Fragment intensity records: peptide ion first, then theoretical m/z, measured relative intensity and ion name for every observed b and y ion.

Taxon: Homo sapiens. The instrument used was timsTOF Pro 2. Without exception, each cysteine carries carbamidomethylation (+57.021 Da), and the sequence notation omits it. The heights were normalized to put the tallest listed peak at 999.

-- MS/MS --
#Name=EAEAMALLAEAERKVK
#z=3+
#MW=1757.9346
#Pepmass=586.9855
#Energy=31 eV
m/e,Intensity,Annotation
465.772,453,y8^2+
522.314,819,y9^2+
530.377,546,y4
578.856,507,y10^2+
614.375,823,y11^2+
659.420,590,y5
679.895,999,y12^2+
715.413,468,y13^2+
730.457,317,y6
779.935,478,y14^2+
815.453,385,y15^2+
859.500,292,y7
930.537,395,y8
1043.621,531,y9
1156.705,331,y10

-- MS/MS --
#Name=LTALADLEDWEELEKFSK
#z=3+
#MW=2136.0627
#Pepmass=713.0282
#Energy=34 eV
m/e,Intensity,Annotation
234.145,559,y2
286.176,542,b3
381.213,269,y3
399.260,725,b4
509.308,333,y4
585.324,510,b6
638.351,424,y5
720.338,526,y11^2+
776.880,516,y12^2+
834.394,494,y13^2+
869.912,682,y14^2+
880.477,354,y7
926.454,758,y15^2+
961.973,999,y16^2+
1009.520,457,y8
1012.497,440,y17^2+
1195.599,236,y9
1310.626,333,y10
1439.669,258,y11

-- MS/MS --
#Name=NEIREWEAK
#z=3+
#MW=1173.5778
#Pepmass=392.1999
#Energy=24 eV
m/e,Intensity,Annotation
347.193,565,y3
357.177,603,b3
409.711,999,y6^2+
414.704,540,b6^2+
466.253,685,y7^2+
513.278,400,b4
530.775,459,y8^2+
533.272,348,y4
642.321,386,b5
662.314,140,y5
818.416,232,y6
828.400,430,b6
957.442,376,b7

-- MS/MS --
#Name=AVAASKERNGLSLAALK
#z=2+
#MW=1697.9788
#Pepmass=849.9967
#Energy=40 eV
m/e,Intensity,Annotation
331.234,999,y3
400.219,401,b5
402.271,715,y4
515.355,460,y5
528.314,642,b6
602.387,423,y6
657.357,423,b7
772.493,656,y8
813.458,168,b8
927.501,605,b9
984.522,474,b10
1042.637,438,y10
1097.606,438,b11
1171.679,387,y11
1368.759,503,b14
1439.797,452,b15

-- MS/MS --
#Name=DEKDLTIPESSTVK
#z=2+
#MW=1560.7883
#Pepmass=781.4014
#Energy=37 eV
m/e,Intensity,Annotation
373.172,459,b3
488.199,639,b4
521.293,335,y5
601.283,912,b5
650.336,602,y6
702.330,521,b6
747.388,999,y7
815.415,832,b7
860.472,577,y8
961.520,478,y9
1074.604,465,y10
1128.542,478,b10
1189.631,360,y11

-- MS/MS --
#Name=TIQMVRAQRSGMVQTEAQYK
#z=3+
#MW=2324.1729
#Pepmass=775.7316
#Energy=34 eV
m/e,Intensity,Annotation
310.176,652,y2
509.272,938,y4
739.362,999,y6
844.440,877,b15^2+
867.421,245,y7
908.961,999,b16^2+
926.478,459,y16^2+
1008.509,560,b18^2+
1090.041,938,b19^2+
1596.780,92,y14

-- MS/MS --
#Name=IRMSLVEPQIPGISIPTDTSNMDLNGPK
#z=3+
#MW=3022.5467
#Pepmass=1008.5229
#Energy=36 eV
m/e,Intensity,Annotation
527.789,999,b9^2+
695.319,495,y13^2+
795.377,743,y15^2+
817.969,991,b15^2+
829.460,363,b7
928.957,809,y18^2+
1054.571,83,b9
1076.504,908,y10
1098.054,776,y21^2+
1167.655,627,b10
1305.169,892,b24^2+
1389.631,503,y13

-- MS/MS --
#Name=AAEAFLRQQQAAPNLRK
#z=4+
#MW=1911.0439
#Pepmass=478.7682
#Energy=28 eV
m/e,Intensity,Annotation
272.124,638,b3
349.719,509,y6^2+
444.240,699,b8^2+
449.267,932,y8^2+
490.230,999,b5
530.341,619,y4
603.314,454,b6
627.394,582,y5
643.336,257,b12^2+
655.376,680,y11^2+
698.431,699,y6
711.918,490,y12^2+
769.468,607,y7
785.452,423,y13^2+
820.971,686,y14^2+
897.526,141,y8
1015.532,386,b9